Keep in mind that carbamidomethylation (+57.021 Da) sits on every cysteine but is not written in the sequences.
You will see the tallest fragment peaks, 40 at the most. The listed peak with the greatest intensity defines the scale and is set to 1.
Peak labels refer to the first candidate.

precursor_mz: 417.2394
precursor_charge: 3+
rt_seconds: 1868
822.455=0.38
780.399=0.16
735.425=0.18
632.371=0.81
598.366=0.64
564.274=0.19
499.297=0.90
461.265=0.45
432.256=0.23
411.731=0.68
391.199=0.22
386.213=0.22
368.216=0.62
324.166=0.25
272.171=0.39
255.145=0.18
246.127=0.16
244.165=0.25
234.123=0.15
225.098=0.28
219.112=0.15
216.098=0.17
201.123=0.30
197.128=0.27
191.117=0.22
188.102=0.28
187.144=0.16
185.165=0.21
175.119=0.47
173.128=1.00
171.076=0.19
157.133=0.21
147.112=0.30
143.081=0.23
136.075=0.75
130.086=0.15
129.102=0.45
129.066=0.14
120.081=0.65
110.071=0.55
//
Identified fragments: 110.07 H immonium | 175.12 y1 | 188.10 a2 | 216.10 b2 | 225.10 int(SH) | 255.15 y2-17 | 272.17 y2 | 324.17 int(VSH) | 368.22 y6(2+) | 386.21 y3 | 411.73 y7(2+) | 461.27 y8(2+) | 499.30 y4 | 598.37 y5 | 735.43 y6 | 822.46 y7
Plausible peptides:
* NTIVSHVLNPR (0.99)
Mods: none; Molecular formula: C54H92N18O16; Monoisotopic mass: 1248.6939 Da; Share of listed intensity explained: 47%; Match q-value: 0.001; Peptide ends: one end was not made by the enzyme; Order taken from the database: N1-T2

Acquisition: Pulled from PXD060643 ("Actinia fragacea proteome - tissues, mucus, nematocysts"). The sample derives from Actinia fragacea. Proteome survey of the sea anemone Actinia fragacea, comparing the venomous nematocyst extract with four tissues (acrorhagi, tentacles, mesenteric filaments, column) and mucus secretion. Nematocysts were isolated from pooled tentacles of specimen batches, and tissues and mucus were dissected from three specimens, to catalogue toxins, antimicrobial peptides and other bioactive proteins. Sample details: material: nematocysts; extract: SDT buffer protein extract, trypsin digest. Digestion protease: trypsin. The instrument was Q Exactive HF.